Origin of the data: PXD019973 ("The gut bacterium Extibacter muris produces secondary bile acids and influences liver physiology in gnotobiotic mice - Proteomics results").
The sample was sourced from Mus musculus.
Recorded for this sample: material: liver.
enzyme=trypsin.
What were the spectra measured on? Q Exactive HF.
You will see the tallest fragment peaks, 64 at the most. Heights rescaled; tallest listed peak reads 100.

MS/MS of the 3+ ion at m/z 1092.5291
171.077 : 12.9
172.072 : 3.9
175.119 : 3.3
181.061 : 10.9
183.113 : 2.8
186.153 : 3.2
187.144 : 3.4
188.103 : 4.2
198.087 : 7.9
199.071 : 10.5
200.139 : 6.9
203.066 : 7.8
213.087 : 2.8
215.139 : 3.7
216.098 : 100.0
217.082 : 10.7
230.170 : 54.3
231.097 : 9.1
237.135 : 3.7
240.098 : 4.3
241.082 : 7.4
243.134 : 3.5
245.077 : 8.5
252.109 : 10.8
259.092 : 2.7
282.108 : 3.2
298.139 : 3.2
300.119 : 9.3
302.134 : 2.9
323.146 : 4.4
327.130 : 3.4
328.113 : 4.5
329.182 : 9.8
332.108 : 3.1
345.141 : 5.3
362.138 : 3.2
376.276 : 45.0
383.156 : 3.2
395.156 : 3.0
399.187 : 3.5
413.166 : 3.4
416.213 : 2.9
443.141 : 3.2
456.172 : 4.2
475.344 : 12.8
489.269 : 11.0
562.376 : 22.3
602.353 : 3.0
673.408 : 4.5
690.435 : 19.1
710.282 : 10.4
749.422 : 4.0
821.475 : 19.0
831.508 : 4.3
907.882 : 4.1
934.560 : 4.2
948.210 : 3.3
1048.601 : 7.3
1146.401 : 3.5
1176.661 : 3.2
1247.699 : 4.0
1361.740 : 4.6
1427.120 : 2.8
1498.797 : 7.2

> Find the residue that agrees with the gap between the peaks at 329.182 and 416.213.
Gap: 87.031 | Match: serine (S) | Residue mass: 87.032

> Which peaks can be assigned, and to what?
216.098 -> b2, 230.170 -> intact tag, 376.276 -> y1, 562.376 -> y3, 690.435 -> y4, 821.475 -> y5, 475.344 -> y2, 252.109 -> internal HN, 217.082 -> internal ES, 199.071 -> b2-NH3, 329.182 -> b3, 231.097 -> internal TE, 245.077 -> internal DE, 198.087 -> b2-H2O, 203.066 -> internal SD, 241.082 -> internal EE-H2O, 1048.601 -> y7, 1498.797 -> y11, 345.141 -> internal SEQ, 1361.740 -> y10, 673.408 -> y4-NH3, 323.146 -> internal HNA, 934.560 -> y6, 188.103 -> a2, 1247.699 -> y9, 237.135 -> internal VH, 399.187 -> b4-NH3, 327.130 -> internal SEQ-H2O, 1176.661 -> y8, 362.138 -> internal TEM, 332.108 -> internal SDE, 302.134 -> internal ATE, 416.213 -> b4, 213.087 -> internal TE-H2O, 259.092 -> internal EE

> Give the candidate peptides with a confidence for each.
  TNISDEESEQATEMLVHNAQNLMQSVK(tmt) 99%

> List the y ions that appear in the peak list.
y1, y2, y3, y4, y5, y6, y7, y8, y9, y10 and y11.

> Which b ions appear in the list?
b2, b3 and b4.